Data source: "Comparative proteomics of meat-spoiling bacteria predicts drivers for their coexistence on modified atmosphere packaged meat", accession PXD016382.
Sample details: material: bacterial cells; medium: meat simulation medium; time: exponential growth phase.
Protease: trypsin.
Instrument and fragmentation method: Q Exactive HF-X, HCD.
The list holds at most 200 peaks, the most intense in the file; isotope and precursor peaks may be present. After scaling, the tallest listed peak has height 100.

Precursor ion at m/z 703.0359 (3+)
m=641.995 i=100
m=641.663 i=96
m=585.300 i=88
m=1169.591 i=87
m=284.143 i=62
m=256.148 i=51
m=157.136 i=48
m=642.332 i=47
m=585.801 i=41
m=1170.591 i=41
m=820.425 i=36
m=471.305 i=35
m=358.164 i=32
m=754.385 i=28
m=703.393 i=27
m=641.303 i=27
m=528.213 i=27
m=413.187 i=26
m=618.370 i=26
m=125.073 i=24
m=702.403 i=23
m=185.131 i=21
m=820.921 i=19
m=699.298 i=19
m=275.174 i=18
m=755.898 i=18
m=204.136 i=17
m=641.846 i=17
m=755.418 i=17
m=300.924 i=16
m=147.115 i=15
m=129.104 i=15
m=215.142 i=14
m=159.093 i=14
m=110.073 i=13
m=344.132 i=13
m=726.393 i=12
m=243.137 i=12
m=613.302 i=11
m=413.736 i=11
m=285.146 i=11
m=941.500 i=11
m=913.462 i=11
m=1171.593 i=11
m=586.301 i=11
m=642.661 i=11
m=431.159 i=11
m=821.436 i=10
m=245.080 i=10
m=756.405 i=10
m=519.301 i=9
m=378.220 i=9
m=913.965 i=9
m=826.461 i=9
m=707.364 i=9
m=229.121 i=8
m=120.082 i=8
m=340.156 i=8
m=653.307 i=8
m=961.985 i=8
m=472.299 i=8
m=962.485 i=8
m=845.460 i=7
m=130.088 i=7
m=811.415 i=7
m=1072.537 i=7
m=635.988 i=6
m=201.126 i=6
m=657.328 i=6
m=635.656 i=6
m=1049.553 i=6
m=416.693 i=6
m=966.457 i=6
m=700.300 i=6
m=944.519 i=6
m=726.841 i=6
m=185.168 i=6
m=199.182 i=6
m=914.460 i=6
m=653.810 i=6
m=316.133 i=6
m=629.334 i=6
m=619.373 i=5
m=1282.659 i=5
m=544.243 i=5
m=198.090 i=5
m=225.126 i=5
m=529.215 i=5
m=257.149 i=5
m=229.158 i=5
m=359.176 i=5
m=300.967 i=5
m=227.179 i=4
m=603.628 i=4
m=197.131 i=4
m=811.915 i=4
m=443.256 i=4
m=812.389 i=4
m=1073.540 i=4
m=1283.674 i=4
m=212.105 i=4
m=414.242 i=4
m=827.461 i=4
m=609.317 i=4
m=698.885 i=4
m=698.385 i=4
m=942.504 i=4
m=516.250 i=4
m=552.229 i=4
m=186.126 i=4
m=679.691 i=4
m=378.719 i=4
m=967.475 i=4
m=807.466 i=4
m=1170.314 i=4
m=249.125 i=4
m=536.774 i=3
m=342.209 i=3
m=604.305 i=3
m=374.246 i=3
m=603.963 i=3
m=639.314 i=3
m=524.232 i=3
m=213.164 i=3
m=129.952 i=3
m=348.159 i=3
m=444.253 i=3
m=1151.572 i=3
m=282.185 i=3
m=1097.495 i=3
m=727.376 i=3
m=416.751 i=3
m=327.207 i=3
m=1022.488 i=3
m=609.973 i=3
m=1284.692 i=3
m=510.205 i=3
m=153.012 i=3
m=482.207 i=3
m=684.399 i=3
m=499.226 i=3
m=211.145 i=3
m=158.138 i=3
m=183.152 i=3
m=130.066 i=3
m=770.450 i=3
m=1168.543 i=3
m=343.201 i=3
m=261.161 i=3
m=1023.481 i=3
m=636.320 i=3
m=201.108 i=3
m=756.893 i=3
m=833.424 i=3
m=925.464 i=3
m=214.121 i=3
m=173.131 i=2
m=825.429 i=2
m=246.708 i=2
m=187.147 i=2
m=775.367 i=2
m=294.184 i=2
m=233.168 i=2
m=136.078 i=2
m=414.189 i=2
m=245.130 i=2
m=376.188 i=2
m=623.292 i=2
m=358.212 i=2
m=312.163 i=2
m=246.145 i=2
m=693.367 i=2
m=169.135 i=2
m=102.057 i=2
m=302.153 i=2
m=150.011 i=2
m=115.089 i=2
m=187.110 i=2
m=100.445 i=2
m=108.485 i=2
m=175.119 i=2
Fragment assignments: 147.115 is y1 | 204.136 is y2 | 275.174 is y3 | 374.246 is y4 | 471.305 is y5 | 618.370 is y6 | 755.418 is y7 | 378.220 is y7^2 | 826.461 is y8 | 413.736 is y8^2 | 941.500 is y9 | 1072.537 is y10 | 536.774 is y10^2 | 1169.591 is y11 | 585.300 is y11^2 | 1282.659 is y12 | 641.846 is y12^2 | 698.385 is y13^2 | 755.898 is y14^2 | 820.425 is y15^2 | 913.462 is y16^2 | 961.985 is y17^2 | 641.663 is y17^3 | 185.131 is b2 | 282.185 is b3 | 825.429 is b7 | 129.104 is y1-H2O | 130.088 is y1-NH3 | 186.126 is y2-H2O | 187.110 is y2-NH3 | 1151.572 is y11-H2O | 811.415 is y15-H2O^2 | 157.136 is a2 | 169.135 is int PV-CO | 183.152 is int LP-CO | 197.131 is int PV | 199.182 is int LL-CO | 201.126 is int DL-CO | 211.145 is int LP | 227.179 is int LL | 229.121 is int DL | 245.080 is int ED | 245.130 is int FP | 256.148 is int PW-CO | 284.143 is int PW | 316.133 is int WE | 340.156 is int EDL-H2O | 342.209 is int DLL | 344.132 is int PMD | 358.164 is int EDL | 413.187 is int PWE | 431.159 is int WED | 528.213 is int PWED | 544.243 is int WEDL | 552.229 is int PMDAH | 641.303 is int PWEDL | 699.298 is int PMDAHF | 754.385 is int PWEDLL | 102.057 is imm E | 110.073 is imm H | 120.082 is imm F | 159.093 is imm W | 158.138 is a2 iso1 | 257.149 is int PW-CO iso1 | 285.146 is int PW iso1 | 378.719 is y7^2 iso1 | 414.189 is int PWE iso1 | 529.215 is int PWED iso1 | 585.801 is y11^2 iso1 | 586.301 is y11^2 iso2 | 619.373 is y6 iso1 | 641.995 is y17^3 iso1 | 642.332 is y17^3 iso2 | 642.661 is y17^3 iso3 | 698.885 is y13^2 iso1 | 700.300 is int PMDAHF iso1 | 756.405 is y14^2 iso1 | 811.915 is y15-H2O^2 iso1 | 820.921 is y15^2 iso1 | 827.461 is y8 iso1 | 913.965 is y16^2 iso1 | 914.460 is y16^2 iso2 | 942.504 is y9 iso1 | 962.485 is y17^2 iso1 | 1073.540 is y10 iso1 | 1170.591 is y11 iso1 | 1171.593 is y11 iso2
Ranked matches: {"ALPWEDLLPMDAHFPVAGK": "near certain"}
Share of listed intensity explained: 76%; Backbone bonds with an ion: 17 of 18; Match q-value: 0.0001; Organism: Carnobacterium maltaromaticum; Neutral mass: 2106.086 Da; Residues whose order the peaks leave open: A1-L2